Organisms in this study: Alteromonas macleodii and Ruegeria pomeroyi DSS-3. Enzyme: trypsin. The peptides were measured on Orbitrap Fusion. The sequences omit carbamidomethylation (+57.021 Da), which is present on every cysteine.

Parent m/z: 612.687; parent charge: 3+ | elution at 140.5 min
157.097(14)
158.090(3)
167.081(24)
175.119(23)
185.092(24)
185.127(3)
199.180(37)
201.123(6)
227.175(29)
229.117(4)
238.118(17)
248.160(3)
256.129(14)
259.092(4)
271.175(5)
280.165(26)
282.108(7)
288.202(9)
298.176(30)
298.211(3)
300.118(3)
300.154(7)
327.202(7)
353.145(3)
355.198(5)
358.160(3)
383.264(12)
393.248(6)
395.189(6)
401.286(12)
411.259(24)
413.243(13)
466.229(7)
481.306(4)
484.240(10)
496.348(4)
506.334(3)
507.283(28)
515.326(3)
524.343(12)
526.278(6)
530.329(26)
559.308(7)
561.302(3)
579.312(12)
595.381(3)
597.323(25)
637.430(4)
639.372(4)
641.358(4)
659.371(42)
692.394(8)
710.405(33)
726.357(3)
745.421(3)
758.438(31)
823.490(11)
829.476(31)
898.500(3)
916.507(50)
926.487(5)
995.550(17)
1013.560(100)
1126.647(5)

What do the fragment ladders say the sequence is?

Neutral precursor mass: 1835.039 Da, from m/z 612.687 at charge 3+.

From the C-terminus, the y series, with water plus one proton (19.018) as its origin:
y1 175.119: +156.101 = R
y2 288.202: +113.083 = L/I
y3 401.286: +113.084 = L/I
y4 530.329: +129.043 = E
y5 659.371: +129.042 = E
y6 758.438: +99.067 = V
y7 829.476: +71.038 = A
y8 916.507: +87.031 = S
y9 1013.560: +97.053 = P
y10 1126.647: +113.087 = L/I
Intact peptide (MH+) less the final y ion: 709.40 = a stretch of undetermined residues

b ions, from the N-terminus, starting at a proton (1.007):
b2 227.175: +226.168 = possibly L/I + L/I
b3 298.211: +71.036 = A
b4 413.243: +115.032 = D
b6 597.323: +184.080 = tentatively P + S, order unknown
b7 710.405: +113.082 = L/I
b8 823.490: +113.085 = L/I

Reading, N- to C-terminus: {226.168}AD{184.080}LLPSAVEELLR (unresolved stretches are given as masses). Read L as L or I.

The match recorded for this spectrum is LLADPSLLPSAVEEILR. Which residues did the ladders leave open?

LL accounts for the 226.168 gap (calc. 226.168).
PS accounts for the 184.080 gap (calc. 184.085).
Whole peptide: calculated 1835.040 Da, measured 1835.039.

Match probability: 99%
Annotated peaks:
int PS-28: 157.097
y1-17: 158.090
int PS-18: 167.081
y1: 175.119
int PS: 185.092
int LA: 185.127
a2: 199.180
int SL: 201.123
b2: 227.175
int VE: 229.117
int PSA-18: 238.118
int PSA: 256.129
int EE: 259.092
y2-17: 271.175
int PSL-18: 280.165
int DPS-18: 282.108
y2: 288.202
int PSL: 298.176
b3: 298.211
int DPS: 300.118
int LAD: 300.154
int PSAV: 355.198
int VEE: 358.160
y3: 401.286
int PSLL: 411.259
b4: 413.243
int PSAVE: 484.240
y9^2: 507.283
y4: 530.329
b6-18: 579.312
b6: 597.323
y5-18: 641.358
y5: 659.371
b7-18: 692.394
b7: 710.405
y6: 758.438
b8: 823.490
y7: 829.476
y8-18: 898.500
y8: 916.507
y9-18: 995.550
y9: 1013.560
y10: 1126.647